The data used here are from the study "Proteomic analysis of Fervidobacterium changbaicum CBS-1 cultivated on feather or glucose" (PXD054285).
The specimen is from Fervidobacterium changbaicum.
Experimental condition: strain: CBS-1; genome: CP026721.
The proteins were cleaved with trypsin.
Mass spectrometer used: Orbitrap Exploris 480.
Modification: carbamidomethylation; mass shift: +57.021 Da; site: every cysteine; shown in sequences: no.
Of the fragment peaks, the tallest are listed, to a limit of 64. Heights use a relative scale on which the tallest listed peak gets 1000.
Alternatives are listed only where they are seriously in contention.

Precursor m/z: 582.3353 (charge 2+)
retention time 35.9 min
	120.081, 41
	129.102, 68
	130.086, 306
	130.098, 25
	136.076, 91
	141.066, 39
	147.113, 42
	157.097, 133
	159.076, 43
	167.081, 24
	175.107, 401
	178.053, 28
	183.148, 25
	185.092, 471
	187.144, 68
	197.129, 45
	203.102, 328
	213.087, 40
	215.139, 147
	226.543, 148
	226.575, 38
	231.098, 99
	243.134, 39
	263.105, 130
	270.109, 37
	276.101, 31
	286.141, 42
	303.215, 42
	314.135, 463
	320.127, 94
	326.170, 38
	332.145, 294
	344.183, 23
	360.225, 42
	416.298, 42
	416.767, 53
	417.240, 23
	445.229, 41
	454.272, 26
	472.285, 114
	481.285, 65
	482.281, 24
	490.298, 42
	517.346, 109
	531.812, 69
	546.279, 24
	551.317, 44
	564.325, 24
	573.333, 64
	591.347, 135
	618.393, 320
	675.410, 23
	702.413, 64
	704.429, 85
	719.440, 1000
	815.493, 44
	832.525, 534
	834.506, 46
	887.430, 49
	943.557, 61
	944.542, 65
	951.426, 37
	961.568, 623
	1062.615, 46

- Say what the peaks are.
  y1 (147.113) | y2 (303.215) | y3 (416.298) | y4 (517.346) | y5 (618.393) | y6 (719.440) | y6(2+) (360.225) | y7 (832.525) | y7(2+) (416.767) | y8 (961.568) | y8(2+) (481.285) | y9 (1062.615) | y9(2+) (531.812) | b2 (203.102) | b3 (332.145) | b4 (445.229) | b5 (546.279) | y1-H2O (129.102) | y1-NH3 (130.086) | y6-NH3 (702.413) | y7-NH3 (815.493) | y8-H2O (943.557) | y8-NH3 (944.542) | y8-H2O(2+) (472.285) | b2-H2O (185.092) | b3-H2O (314.135) | a2 (175.107) | parent-H2O(2+) (573.333) | IT-CO internal (187.144) | IT-H2O internal (197.129) | TE-H2O internal (213.087) | IT internal (215.139) | TE internal (231.098) | EI internal (243.134) | TEI-H2O internal (326.170) | TEI internal (344.183)

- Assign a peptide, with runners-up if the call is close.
  TTEITTTLRK
How sure: almost certain, 99%
Competing matches: none

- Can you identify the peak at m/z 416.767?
  For m/z 416.767, the assignment is y7(2+): the last 7 residues (ITTTLRK), charge 2+.

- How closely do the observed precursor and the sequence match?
  Referenced to the computed m/z of 582.3352, the error is +0.3 ppm.

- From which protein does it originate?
  Ig-like domain (Group 3) (CBS1_04245, A0ABX5QRR5), residues 196 to 205.

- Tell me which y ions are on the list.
  y1, y2, y3, y4, y5, y6, y7, y8 and y9.